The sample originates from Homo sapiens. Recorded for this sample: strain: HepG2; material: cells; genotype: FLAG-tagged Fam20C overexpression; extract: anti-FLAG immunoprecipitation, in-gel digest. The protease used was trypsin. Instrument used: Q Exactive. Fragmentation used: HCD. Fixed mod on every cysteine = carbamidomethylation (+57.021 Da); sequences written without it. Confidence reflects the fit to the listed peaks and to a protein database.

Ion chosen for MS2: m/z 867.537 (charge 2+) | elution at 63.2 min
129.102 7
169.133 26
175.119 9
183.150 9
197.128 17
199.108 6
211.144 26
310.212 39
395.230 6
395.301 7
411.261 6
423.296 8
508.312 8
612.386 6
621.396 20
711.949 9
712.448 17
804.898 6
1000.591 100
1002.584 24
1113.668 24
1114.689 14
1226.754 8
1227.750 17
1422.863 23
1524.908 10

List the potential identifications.
LPTPVLLPYKPQVIR
How sure: 0.99

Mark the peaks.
{"int. PV-CO": 169.133, "y(1)": 175.119, "a(2)": 183.150, "int. PV": 197.128, "int. PT": 199.108, "b(2)": 211.144, "int. PVL": 310.212, "int. PTPV": 395.230, "int. TPVL": 411.261, "int. PVLL": 423.296, "b(5)": 508.312, "y(5)": 612.386, "b(6)": 621.396, "y(12)++": 711.949, "y(8)": 1000.591, "y(9)": 1113.668, "y(10)": 1226.754, "y(12)": 1422.863}

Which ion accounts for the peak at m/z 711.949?
m/z 711.949: y(12)++, the last 12 residues (PVLLPYKPQVIR), charge 2+.

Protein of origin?
MMS19 nucleotide excision repair protein homolog (MMS19, Q96T76), residues 984 to 998.